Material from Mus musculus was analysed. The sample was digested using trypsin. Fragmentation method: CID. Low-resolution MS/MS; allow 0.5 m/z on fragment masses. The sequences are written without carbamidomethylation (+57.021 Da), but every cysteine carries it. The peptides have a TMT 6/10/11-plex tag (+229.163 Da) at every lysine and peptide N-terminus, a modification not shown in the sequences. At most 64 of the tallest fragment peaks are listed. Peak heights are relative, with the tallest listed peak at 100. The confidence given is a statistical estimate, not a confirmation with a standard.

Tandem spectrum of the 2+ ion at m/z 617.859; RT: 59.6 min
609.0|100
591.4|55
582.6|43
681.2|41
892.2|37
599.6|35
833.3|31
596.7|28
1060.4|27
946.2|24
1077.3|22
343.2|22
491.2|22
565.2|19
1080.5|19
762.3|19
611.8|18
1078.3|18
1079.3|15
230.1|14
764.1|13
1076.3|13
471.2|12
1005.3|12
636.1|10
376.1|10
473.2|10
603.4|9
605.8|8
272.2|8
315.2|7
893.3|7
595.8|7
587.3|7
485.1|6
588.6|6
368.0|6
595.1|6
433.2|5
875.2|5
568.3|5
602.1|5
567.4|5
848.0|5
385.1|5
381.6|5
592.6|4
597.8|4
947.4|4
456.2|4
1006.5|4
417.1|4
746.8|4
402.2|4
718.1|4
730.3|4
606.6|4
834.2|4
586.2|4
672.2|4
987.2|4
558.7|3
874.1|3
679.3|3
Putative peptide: LQQYALNR
Estimated confidence: 0.99
Close rivals: none
Modifications: only the fixed ones; Intensity explained: 40%; Backbone bonds with an ion: 7 of 7; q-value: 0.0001; Precursor neutral mass: 1233.703 Da; Residues the ladder does not order: none
Labelled peaks:
315.2,a1
343.2,b1
385.1,y3-NH3
402.2,y3
456.2,y4-NH3
471.2,b2
473.2,y4
609.0,p-H2O++
636.1,y5
762.3,b4
764.1,y6
833.3,b5
834.2,b5 isotope
875.2,y7-NH3
892.2,y7
893.3,y7 isotope
946.2,b6
947.4,b6 isotope
1060.4,b7